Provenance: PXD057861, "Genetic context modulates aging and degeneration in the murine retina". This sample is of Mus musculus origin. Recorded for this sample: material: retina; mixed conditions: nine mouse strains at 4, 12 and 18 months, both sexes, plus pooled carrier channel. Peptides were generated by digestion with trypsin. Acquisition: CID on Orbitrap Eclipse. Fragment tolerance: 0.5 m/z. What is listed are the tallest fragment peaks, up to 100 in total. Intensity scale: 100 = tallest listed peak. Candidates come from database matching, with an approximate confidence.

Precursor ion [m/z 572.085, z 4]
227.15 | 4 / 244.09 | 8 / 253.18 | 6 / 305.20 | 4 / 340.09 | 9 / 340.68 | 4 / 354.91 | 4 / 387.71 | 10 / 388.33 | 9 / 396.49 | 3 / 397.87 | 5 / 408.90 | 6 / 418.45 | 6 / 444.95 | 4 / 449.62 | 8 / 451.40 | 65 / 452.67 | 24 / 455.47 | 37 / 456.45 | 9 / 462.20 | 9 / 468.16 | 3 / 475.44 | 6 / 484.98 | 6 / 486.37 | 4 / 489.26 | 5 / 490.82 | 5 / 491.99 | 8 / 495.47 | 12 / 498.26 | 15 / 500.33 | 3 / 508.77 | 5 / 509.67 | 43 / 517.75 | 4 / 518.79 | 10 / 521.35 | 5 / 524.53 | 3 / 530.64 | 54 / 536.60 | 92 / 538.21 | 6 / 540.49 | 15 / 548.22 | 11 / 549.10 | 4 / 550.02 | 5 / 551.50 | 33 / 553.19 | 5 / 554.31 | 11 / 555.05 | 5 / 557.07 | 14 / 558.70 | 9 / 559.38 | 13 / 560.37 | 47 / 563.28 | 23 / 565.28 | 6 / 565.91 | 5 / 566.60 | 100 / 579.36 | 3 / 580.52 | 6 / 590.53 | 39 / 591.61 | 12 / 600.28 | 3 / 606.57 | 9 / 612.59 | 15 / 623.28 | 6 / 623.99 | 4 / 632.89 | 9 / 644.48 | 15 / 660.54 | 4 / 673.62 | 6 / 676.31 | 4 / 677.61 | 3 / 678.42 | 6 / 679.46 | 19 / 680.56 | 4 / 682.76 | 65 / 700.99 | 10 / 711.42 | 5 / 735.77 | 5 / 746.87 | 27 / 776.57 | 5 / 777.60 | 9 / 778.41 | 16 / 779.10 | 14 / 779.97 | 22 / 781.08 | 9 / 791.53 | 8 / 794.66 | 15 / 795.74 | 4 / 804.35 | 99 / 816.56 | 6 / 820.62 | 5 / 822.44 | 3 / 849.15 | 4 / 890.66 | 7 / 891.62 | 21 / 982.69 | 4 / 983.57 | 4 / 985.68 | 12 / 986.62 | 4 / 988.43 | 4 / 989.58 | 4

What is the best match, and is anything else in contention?
(tmtpro)-LATPEDK(tmtpro)QDIDK(tmtpro)
Probability: 99%
Alternatives: none

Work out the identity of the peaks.
418.45 b1, 451.40 y1, 452.67 y6^3, 566.60 y2, 590.53 b3, 591.61 b3+i, 679.46 y3, 680.56 y3+i, 682.76 b7^2, 746.87 b8^2, 777.60 y4-NH3, 794.66 y4, 795.74 y4+i, 804.35 b9^2, 816.56 b5

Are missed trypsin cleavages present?
1, after K7.

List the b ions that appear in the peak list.
b1, b3, b5, b7, b8 and b9.